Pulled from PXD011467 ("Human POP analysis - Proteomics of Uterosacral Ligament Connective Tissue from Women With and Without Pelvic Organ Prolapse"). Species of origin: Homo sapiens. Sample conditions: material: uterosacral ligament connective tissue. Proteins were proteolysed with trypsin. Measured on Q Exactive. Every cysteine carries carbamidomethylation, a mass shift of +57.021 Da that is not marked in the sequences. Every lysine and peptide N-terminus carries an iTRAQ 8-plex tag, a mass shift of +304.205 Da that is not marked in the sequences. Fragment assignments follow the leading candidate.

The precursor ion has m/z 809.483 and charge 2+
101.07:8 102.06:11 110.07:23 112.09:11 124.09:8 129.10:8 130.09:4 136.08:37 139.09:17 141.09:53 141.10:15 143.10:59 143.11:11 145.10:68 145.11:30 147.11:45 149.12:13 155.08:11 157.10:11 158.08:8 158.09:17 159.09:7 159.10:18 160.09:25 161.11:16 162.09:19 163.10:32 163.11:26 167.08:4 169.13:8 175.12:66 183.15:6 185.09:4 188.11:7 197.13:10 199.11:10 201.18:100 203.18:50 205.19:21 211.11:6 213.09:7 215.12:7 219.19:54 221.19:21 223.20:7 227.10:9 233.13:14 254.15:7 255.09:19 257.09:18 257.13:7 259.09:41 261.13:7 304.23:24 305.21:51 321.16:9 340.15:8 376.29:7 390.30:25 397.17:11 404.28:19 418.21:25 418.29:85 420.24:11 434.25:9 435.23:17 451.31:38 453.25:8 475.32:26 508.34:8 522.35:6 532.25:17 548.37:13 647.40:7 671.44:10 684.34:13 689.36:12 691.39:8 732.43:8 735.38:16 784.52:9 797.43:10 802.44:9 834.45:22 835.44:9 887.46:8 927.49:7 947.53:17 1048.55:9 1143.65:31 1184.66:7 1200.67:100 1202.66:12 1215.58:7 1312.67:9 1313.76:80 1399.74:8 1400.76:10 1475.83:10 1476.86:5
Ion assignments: y1+ +R at 175.12; y3+ +PY at 435.23; y6+ +SVN at 735.38; y7+ +V at 834.45; y8+ +L at 947.53; y10+ +PV at 1143.65; y11+ +G at 1200.67; b1+ +I at 418.29; b2+ +G at 475.32; b4+ +PV at 671.44; b5+ +L at 784.52; y1-NH3+ at 158.09; y2-NH3+ at 321.16; y3-NH3+ at 418.21; y4-NH3+ at 532.25; a1+ at 390.30; int. GPV at 254.15; imm(R-NH3) at 112.09; imm(Y) at 136.08; cleaved tag at 305.21
Assignment: IGPVLVSVNPYR
Estimated confidence: high, 99%
Mods: only the fixed ones; Molecular formula: C68[13C]7H124N19[15N]O19; Share of listed intensity explained: 30%; From protein: Unconventional myosin-Ic (MYO1C, O00159); Observed mass: 1616.951 Da